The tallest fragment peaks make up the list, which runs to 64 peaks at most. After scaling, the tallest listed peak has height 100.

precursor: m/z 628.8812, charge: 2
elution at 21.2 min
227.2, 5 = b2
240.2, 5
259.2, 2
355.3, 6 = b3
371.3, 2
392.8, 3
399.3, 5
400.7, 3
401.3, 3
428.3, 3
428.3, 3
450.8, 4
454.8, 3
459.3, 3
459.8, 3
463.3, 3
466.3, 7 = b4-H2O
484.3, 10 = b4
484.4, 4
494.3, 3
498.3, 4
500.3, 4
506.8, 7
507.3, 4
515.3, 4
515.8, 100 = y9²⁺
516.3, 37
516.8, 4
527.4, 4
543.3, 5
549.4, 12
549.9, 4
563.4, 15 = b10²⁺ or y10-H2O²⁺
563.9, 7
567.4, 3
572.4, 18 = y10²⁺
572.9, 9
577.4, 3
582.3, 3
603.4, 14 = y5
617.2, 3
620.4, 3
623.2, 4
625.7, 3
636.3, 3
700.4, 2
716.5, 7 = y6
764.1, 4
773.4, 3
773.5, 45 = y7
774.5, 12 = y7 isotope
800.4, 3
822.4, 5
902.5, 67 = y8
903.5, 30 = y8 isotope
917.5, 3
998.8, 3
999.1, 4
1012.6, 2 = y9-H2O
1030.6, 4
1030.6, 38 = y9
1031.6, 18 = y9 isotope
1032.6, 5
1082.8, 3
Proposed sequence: IIKEGIDRTVL 99%
Modifications: none; Formula: C56H101N15O17; Calculated monoisotopic mass: 1255.7500 Da; Intensity explained: 64%; Protein match: S-arrestin (SAG, P10523); Residues: 315-325; Measured neutral mass: 1255.748 Da; Termini: one end was not made by the enzyme

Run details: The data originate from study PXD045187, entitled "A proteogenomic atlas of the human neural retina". Sampled organism(s): Homo sapiens. Recorded for this sample: material: neural retina; clinical group: healthy (no visual impairment). Protease for the digest: chymotrypsin. Spectra were acquired on timsTOF Pro 2. MS2 resolution: low (0.5 m/z tolerance).